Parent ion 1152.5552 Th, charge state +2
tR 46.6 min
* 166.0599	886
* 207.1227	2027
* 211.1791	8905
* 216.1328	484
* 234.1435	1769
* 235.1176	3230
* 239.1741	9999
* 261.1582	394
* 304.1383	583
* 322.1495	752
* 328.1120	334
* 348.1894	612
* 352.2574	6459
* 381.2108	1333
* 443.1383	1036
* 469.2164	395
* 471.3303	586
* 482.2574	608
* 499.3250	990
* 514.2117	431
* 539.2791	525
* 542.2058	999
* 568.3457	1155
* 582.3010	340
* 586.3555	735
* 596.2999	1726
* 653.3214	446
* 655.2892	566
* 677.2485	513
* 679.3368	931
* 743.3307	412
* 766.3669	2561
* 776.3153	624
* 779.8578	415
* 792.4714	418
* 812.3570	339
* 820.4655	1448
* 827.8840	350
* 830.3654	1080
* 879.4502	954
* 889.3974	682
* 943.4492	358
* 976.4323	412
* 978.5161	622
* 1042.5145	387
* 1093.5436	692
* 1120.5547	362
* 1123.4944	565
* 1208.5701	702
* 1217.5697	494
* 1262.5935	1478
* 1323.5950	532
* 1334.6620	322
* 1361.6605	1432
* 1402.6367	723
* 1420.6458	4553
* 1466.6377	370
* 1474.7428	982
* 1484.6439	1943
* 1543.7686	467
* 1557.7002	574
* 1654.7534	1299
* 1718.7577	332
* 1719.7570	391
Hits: {"[Delta:H(2)C(2)]-VILFSPHPDDDVISM[Oxidation]GGTFSK": "85%", "another sequence or form": "15%"}
Precursor error: -8.0 ppm | Intensity explained: 92% | Bonds covered: 14 of 20 | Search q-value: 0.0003 | Organism: Flavobacterium johnsoniae | Precursor neutral mass: 2303.096 Da | Residues whose order the peaks leave open: V1-I2, P6-H7, P8-D11, S20-K21
Fragment ions:
y2+ 234.14
y3+ 381.21
y4+ 482.26
y5+ 539.28
y6+ 596.30
y7+ 743.33
y8+ 830.37
y9+ 943.45
y10+ 1042.51
y14+ 1484.64
y16+ 1718.76
b2+ 239.17
b3+ 352.26
b4+ 499.33
b5+ 586.36
b7+ 820.47
b11+ 1262.59
b12+ 1361.66
b13+ 1474.74
y2-H2O+ 216.13
y7-CH4SO+ 679.34
y8-CH4SO+ 766.37
y8-H2O+ 812.36
y9-CH4SO+ 879.45
y10-CH4SO+ 978.52
y11-CH4SO+ 1093.54
y12-CH4SO+ 1208.57
y13-CH4SO+ 1323.60
y14-CH4SO+ 1420.65
y14-H2O+ 1466.64
y15-CH4SO+ 1557.70
y16-CH4SO+ 1654.75
b5-H2O+ 568.35
b14-H2O+ 1543.77
a2+ 211.18
a4+ 471.33
a7+ 792.47
p-CH4SO++ 1120.55
internal-PH-CO 207.12
internal-PH 235.12
internal-LF 261.16
internal-SPH-H2O 304.14
internal-SPH 322.15
internal-PDD 328.11
internal-LFS 348.19
internal-PDDD 443.14
internal-FSPH 469.22
internal-PDDDV 542.21
internal-PDDDVI 655.29
internal-PHPDDD 677.25
y16+ isotope 1719.76

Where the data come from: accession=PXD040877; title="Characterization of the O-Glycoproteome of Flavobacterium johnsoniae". Taxon: Flavobacterium johnsoniae UW101. Recorded for this sample: strain: UW101; material: soluble fraction; extract: SDS-PAGE gel bands, trypsin digest. Protein digestion was performed with trypsin. Instrument: Orbitrap Fusion Lumos.